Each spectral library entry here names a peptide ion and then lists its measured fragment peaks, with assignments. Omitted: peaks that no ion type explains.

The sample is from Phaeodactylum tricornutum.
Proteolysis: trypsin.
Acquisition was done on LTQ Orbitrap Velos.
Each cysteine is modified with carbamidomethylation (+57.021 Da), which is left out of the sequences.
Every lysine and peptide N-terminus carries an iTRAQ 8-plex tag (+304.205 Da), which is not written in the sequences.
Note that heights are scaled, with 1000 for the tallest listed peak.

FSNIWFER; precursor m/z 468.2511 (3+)
158.090 : 44 <y1-NH3>
159.092 : 366 <immonium W>
175.119 : 338 <y1>
202.081 : 43 <int. SN>
287.135 : 58 <y2-NH3>
304.162 : 60 <y2>
310.644 : 85 <y4-NH3^2>
424.280 : 59 <a1>
451.230 : 596 <y3>
452.278 : 425 <b1>
521.299 : 98 <b2-H2O>
539.307 : 105 <b2>
620.281 : 59 <y4-NH3>
635.342 : 60 <b3-H2O>
637.308 : 1000 <y4>
653.353 : 533 <b3>
750.396 : 92 <y5>
766.442 : 135 <b4>
934.454 : 45 <y7-NH3>
Conf.: 99%